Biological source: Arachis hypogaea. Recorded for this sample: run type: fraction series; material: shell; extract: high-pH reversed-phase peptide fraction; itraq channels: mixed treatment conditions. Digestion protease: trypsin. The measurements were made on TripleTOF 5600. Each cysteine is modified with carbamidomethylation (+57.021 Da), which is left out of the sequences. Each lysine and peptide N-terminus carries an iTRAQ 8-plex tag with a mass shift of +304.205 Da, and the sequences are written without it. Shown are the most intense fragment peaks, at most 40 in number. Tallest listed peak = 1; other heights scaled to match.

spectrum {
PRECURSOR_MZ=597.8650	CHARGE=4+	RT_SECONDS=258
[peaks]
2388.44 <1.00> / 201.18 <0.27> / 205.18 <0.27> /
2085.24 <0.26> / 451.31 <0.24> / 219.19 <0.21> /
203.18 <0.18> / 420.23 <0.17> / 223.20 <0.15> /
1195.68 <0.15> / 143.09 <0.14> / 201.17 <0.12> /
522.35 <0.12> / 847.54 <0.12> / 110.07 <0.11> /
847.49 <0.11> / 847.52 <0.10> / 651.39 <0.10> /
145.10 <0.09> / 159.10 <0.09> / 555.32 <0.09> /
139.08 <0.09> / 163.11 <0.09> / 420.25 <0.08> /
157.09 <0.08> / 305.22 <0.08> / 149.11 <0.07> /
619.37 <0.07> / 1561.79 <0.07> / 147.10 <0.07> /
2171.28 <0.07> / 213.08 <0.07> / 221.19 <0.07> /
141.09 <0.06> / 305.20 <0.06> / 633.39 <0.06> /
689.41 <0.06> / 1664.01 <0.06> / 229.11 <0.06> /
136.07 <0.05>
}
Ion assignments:
420.23	b1
451.31	y1
522.35	y2
555.32	b4(2+)
633.39	y3-H2O
651.39	y3
847.52	y5
2388.44	p
Best candidate: DKQEKPVEAK
Match confidence: near certain
Mods: only the fixed ones | Elemental formula: C78[13C]28H182N26[15N]4O30 | Calculated monoisotopic mass: 2387.4459 Da | Share of listed intensity explained: 35% | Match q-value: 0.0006 | Precursor neutral mass: 2387.431 Da | Order not shown by the fragments: K2-E4, P6-V7